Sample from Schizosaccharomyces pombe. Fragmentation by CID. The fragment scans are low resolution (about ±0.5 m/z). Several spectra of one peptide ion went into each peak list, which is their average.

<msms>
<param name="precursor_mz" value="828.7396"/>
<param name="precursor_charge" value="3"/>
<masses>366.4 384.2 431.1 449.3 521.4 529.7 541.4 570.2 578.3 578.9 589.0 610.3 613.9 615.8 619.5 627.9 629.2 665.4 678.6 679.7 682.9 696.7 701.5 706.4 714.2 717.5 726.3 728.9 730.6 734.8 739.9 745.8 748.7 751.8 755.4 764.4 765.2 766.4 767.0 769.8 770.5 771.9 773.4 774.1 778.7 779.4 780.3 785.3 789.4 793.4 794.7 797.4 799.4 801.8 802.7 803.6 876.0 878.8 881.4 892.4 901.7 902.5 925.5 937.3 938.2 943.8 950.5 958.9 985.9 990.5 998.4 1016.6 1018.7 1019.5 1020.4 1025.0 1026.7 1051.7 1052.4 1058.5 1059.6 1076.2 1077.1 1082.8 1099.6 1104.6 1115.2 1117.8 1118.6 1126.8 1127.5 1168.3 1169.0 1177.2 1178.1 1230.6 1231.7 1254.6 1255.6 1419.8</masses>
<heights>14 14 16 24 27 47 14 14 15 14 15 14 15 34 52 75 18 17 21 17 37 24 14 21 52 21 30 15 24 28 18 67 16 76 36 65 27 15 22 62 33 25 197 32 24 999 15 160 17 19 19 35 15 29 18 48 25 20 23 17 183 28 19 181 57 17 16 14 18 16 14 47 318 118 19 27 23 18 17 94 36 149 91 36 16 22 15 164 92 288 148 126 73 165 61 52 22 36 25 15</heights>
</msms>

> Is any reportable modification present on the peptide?
No, nothing to report.

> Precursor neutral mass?
Result 2483.197 Da; calc: (m/z − 1.00728) × 3.

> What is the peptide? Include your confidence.
  HFVSTENNEPVTLHPVAYDTTI [very strong]

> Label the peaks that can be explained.
779.4 [b21-H2O+++ or b21-NH3+++], 1018.7 [b18++], 1126.8 [b20++], 901.7 [b16++], 937.3 [b17++], 1177.2 [b21++], 1117.8 [b20-H2O++], 785.3 [b21+++], 1076.2 [b19++], 1127.5 [a10], 1168.3 [b21-H2O++], 1058.5 [b9], 627.9 [b11++], 764.4 [y7-H2O], 1230.6 [y11], 803.6 [b14++], 1016.6 [y9], 1059.6 [b9 M+1], 1254.6 [b11], 797.4 [b7-H2O], 615.8 [y11++], 734.8 [b13++], 1255.6 [b11 M+1], 449.3 [y4], 778.7 [y14++], 1231.7 [y11 M+1], 678.6 [b12++]

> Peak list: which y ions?
y4, y9, y11 and y14.